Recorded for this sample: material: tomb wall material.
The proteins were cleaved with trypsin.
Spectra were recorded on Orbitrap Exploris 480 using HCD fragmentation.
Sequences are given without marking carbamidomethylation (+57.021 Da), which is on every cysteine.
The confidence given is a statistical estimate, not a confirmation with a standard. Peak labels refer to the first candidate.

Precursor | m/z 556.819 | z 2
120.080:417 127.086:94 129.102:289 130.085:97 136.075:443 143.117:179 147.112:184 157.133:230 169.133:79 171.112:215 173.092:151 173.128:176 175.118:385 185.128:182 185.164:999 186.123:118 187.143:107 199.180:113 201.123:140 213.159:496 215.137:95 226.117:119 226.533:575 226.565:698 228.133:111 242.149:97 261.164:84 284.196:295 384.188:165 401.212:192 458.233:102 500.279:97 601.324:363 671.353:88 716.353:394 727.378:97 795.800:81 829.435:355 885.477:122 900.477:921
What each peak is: 157.13 is int IA-CO | 173.13 is int TV-CO | 175.12 is y1 | 185.13 is int IA | 185.16 is a2 | 201.12 is int TV | 213.16 is b2 | 284.20 is b3 | 384.19 is y3-NH3 | 401.21 is y3 | 500.28 is y4 | 601.32 is y5 | 716.35 is y6 | 829.44 is y7 | 900.48 is y8
Proposed peptide: VIAIDTVPER (99%)
PTMs: none | Formula: C49H85N13O16 | Calculated mass: 1111.6237 Da | Explained intensity: 53% | Bond coverage: 7 of 9 | Residues whose order the peaks leave open: V1-I2, P8-E9